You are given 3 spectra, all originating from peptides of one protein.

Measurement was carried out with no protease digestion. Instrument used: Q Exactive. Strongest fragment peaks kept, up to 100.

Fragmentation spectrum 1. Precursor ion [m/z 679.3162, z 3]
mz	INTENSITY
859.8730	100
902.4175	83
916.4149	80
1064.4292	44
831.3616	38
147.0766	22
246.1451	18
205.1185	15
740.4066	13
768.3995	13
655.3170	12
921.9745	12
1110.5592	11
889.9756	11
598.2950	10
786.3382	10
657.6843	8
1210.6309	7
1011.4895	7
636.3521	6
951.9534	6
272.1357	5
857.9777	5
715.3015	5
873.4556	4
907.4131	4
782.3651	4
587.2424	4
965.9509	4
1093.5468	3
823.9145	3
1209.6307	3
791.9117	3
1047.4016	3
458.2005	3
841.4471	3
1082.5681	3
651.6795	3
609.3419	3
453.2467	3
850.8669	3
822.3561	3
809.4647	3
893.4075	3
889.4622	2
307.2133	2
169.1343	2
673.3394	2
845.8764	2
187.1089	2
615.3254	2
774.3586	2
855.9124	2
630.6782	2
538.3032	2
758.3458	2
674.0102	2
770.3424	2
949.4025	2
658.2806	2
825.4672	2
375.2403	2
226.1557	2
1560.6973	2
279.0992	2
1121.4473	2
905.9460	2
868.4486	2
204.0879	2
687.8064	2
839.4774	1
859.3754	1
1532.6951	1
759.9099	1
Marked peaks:
  187.11 y(2)-H2O
  205.12 y(2)
  272.14 b(2)
  279.10 internal YD
  458.20 b(4)
  587.24 b(5)
  598.30 internal PRTADG
  658.28 b(6)
  687.81 b(13)++
  715.30 b(7)
  758.35 a(8)
  786.34 b(8)
  822.36 b(16)-H2O++
  831.36 b(16)++
  845.88 y(17)-NH3++
  850.87 b(17)-H2O++
  859.87 b(17)++
  907.41 b(18)-H2O++
  916.41 b(18)++
  949.40 b(9)
  965.95 b(19)++
  1047.40 b(10)-NH3
  1064.43 b(10)
  1121.45 b(11)
Leading candidate: RDGEEAGAYDGPRTADGIVS
Assignment confidence: very strong
Competing matches: none found

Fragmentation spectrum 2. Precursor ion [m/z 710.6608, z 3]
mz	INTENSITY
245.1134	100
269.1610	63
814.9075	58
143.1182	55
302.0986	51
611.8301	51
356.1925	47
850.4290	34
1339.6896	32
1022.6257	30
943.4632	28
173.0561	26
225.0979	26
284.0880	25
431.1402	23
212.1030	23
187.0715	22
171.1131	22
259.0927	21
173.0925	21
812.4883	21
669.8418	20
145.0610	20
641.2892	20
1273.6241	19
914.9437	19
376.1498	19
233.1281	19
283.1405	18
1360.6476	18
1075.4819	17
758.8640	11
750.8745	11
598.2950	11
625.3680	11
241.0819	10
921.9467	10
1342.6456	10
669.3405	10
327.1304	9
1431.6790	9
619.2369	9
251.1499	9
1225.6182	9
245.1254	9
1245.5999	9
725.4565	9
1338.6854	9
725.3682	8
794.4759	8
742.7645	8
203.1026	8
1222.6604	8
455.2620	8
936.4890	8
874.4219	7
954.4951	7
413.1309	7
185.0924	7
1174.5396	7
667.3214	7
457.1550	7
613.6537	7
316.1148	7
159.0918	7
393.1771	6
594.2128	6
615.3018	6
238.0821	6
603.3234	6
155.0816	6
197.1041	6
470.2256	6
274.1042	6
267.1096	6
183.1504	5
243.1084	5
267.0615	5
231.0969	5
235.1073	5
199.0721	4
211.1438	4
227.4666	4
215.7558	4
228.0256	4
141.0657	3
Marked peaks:
  145.06 a(2)
  173.06 b(2)
  251.15 y(2)-H2O
  269.16 y(2)
  274.10 a(3)
  284.09 b(3)-H2O
  302.10 b(3)
  316.11 internal GEE
  356.19 y(3)
  413.13 b(4)-H2O
  431.14 b(4)
  455.26 y(4)
  598.30 internal PRTADG
  603.32 y(12)-NH3++
  611.83 y(12)++
  625.37 y(6)
  669.34 y(13)++
  750.87 y(14)++
  814.91 y(16)++
  850.43 y(17)++
  914.94 y(18)++
  1222.66 y(12)
Leading candidate: DGEEAGAYDGPRTADGIVSHL
Assignment confidence: very strong
Competing matches: none found

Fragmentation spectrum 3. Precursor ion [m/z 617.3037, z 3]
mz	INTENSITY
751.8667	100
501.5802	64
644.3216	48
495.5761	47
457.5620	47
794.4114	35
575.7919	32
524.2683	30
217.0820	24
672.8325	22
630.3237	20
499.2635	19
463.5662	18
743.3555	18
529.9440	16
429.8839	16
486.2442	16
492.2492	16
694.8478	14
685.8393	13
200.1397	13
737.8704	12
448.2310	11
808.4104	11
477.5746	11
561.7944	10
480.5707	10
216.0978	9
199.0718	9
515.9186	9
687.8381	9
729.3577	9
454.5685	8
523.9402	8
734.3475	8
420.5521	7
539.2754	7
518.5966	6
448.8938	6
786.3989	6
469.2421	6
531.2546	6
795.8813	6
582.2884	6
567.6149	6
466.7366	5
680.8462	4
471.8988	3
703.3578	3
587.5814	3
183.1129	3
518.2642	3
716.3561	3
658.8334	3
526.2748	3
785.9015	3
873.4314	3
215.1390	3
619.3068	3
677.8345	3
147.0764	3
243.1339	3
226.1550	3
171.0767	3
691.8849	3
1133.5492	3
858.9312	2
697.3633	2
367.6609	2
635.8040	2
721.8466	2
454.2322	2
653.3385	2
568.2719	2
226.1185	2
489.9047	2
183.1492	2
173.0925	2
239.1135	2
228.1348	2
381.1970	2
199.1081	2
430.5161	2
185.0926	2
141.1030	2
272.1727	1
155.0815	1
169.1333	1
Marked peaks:
  200.14 a(2)
  217.08 y(2)-H2O
  228.13 b(2)
  466.74 b(7)++
  499.26 b(4)
  575.79 b(9)++
  619.31 y(10)++
  635.80 b(10)-NH3++
  644.32 b(10)++
  685.84 b(11)-H2O++
  694.85 b(11)++
  743.36 b(12)-NH3++
  751.87 b(12)++
  808.41 b(13)++
  1133.55 b(9)-NH3
Leading candidate: NLRDNYRFAHTNIES
Assignment confidence: very strong
Competing matches: none found

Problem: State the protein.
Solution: Protein disulfide-isomerase A3 (Pdia3, P27773, Mus musculus).

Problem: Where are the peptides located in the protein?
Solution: RDGEEAGAYDGPRTADGIVS (107-126), DGEEAGAYDGPRTADGIVSHL (108-128), NLRDNYRFAHTNIES (177-191).

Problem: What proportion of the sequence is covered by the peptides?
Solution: 37 of 505 residues (7%).